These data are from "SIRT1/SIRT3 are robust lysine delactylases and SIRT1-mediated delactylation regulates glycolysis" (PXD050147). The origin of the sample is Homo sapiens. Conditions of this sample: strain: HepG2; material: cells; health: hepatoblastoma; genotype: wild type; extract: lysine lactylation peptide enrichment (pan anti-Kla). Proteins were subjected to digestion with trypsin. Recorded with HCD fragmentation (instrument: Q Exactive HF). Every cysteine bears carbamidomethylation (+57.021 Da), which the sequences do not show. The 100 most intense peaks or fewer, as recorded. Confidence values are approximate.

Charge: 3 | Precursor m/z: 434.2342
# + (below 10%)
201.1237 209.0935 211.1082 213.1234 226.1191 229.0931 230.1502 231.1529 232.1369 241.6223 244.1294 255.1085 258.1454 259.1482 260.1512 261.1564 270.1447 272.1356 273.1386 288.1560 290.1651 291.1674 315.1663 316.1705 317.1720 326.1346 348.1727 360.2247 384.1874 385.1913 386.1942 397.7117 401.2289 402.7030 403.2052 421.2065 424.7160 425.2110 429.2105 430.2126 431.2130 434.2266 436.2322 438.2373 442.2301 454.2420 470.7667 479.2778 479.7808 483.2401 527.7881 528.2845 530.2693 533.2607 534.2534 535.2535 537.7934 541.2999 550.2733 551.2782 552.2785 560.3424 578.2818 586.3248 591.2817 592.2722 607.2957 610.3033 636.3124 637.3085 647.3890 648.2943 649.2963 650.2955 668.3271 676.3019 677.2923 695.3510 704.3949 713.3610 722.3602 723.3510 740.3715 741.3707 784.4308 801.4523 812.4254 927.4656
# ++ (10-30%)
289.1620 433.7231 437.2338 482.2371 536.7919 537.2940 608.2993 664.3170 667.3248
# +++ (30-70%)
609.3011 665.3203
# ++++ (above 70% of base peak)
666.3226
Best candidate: EVDRPGSK[+72.0211]VNK (75%)
Precursor neutral mass: 1299.681 Da
Labelled peaks: 261.16 = y2 +NK; 360.22 = y3 +V; 560.34 = y4 +K[+72.0211]; 704.39 = y6 +GS; 801.45 = y7 +P; 401.23 = y7 2+; 479.28 = y8 2+ +R; 536.79 = y9 2+ +D; 586.32 = y10 2+ +V; 244.13 = y2-NH3; 470.77 = y8-NH3 2+; 527.79 = y9-H2O 2+; 211.11 = b2-H2O; 326.13 = b3-H2O; 482.24 = b4-H2O; 241.62 = b4-H2O 2+; 636.31 = b6-H2O; 201.12 = a2; 442.23 = int. PGSK[+72.0211]; 541.30 = int. PGSK[+72.0211]V; 479.78 = y8 2+ 13C; 483.24 = b4-H2O 13C; 537.29 = y9 2+ 13C; 537.79 = y9 2+ 13C2